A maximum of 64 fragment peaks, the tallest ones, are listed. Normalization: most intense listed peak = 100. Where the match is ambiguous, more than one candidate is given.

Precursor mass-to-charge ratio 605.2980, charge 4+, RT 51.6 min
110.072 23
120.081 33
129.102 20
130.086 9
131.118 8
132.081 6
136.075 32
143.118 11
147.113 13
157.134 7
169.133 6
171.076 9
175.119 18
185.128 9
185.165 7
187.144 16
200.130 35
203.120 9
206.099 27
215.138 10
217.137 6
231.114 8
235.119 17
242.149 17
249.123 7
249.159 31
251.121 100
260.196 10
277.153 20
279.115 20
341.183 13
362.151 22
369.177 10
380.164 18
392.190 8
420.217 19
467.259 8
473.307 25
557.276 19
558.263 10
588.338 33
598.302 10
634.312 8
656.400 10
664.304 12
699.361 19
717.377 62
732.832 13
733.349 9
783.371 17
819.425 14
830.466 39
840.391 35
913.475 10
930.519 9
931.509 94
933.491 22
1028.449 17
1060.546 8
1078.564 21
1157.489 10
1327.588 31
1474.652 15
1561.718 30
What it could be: {"QSGLVMLQPHGLEGMGPEHSSAR": "90%"}
Intensity explained: 22% | Bonds covered: 10 of 22 | Protein match: 2-oxoglutarate dehydrogenase, mitochondrial (LOC408286, A0A7M7MPY4) | Observed mass: 2417.163 Da | Residues whose order the peaks leave open: Q1-Q8, G11-L12, G14-M15, P17-E18, S20-A22
Annotation: y8 at 840.391 | y13 at 1327.588 | y15 at 1561.718 | imm. H at 110.072 | y5 at 557.276 | y4 at 420.217 | y1 at 175.119 | y10 at 1028.449 | y7 at 783.371 | y14++ at 732.832 | y13++ at 664.304 | y11 at 1157.489 | b6-H2O at 598.302 | b4-NH3 at 369.177 | b5-H2O at 467.259 | y7++ at 392.190

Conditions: Biological source: Apis mellifera. Proteolysis was carried out with trypsin. Data acquired on Q Exactive.